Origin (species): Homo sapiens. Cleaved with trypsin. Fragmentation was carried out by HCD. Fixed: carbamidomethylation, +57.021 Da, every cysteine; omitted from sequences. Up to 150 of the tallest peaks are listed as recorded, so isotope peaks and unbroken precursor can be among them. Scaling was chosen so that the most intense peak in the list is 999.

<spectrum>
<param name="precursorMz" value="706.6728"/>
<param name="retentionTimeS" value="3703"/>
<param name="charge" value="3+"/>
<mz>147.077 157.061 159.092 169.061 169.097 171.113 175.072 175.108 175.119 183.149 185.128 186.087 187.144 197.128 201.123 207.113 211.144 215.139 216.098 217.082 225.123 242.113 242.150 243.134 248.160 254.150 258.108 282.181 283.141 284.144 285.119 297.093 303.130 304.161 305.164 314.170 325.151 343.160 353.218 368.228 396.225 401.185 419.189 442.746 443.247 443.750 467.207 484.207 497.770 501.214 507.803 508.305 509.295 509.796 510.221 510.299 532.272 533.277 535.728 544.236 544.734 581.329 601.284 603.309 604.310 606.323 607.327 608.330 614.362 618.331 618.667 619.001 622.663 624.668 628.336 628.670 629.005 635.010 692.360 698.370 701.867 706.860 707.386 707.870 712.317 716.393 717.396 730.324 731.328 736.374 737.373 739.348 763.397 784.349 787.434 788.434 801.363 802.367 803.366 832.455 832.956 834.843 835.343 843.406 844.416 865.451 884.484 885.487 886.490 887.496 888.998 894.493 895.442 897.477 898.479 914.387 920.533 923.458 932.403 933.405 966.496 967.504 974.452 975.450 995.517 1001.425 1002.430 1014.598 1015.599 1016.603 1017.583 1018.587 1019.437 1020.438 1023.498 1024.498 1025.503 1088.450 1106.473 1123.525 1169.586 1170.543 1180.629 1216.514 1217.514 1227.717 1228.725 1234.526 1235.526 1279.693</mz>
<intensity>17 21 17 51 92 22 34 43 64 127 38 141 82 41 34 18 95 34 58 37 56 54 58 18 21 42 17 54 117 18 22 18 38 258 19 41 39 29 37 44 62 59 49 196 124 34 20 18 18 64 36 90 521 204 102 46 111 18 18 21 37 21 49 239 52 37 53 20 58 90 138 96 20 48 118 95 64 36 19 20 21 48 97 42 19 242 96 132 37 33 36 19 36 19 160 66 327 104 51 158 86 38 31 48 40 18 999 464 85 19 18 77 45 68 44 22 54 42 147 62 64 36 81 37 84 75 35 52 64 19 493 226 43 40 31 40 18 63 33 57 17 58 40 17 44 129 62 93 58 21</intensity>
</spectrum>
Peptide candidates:
1) [Acetyl]-KTDDVEAMSSQPALALDER (almost certain)
Modified residues: acetylation on the N-terminus; Share of listed intensity explained: 50%; Backbone bonds with an ion: 15 of 18; Stretches of unproven order: T2-V5
Marked peaks:
884.484 → y8
885.487 → y8 13C
801.363 → b7
304.161 → y2
716.393 → y6
603.309 → y5
442.746 → y8^2
787.434 → y7
932.403 → b8
730.324 → b6
443.247 → y8^2 13C
532.272 → y4
802.367 → b7 13C
510.221 → b9^2
717.396 → y6 13C
1234.526 → b11
169.097 → PA internal
886.490 → y8 13C2
995.517 → y9-17
974.452 → y18^2
1001.425 → b9-18
788.434 → y7 13C
175.119 → y1
501.214 → b9-18^2
1088.450 → b10-18
933.405 → b8 13C
401.185 → b7^2
1235.526 → b11 13C
216.098 → SQ internal
282.181 → PAL internal
604.310 → y5 13C
803.366 → b7 13C2
601.284 → b5
419.189 → y3
1019.437 → b9
254.150 → b2-18
1020.438 → b9 13C
303.130 → SSQ internal
185.128 → AL internal
544.734 → b10-18^2
731.328 → b6 13C
217.082 → TD internal
353.218 → PALA internal
1002.430 → b9-18 13C
175.072 → SS internal
443.750 → y8^2 13C2
1106.473 → b10
914.387 → b8-18
171.113 → b1
285.119 → SSQ-18 internal
581.329 → PALALD internal
157.061 → SS-18 internal
887.496 → y8 13C3
305.164 → y2 13C
712.317 → b6-18
533.277 → y4 13C
497.770 → y9-18^2
484.207 → b4-18
1169.586 → y11-17
1216.514 → b11-18
147.077 → SS-28 internal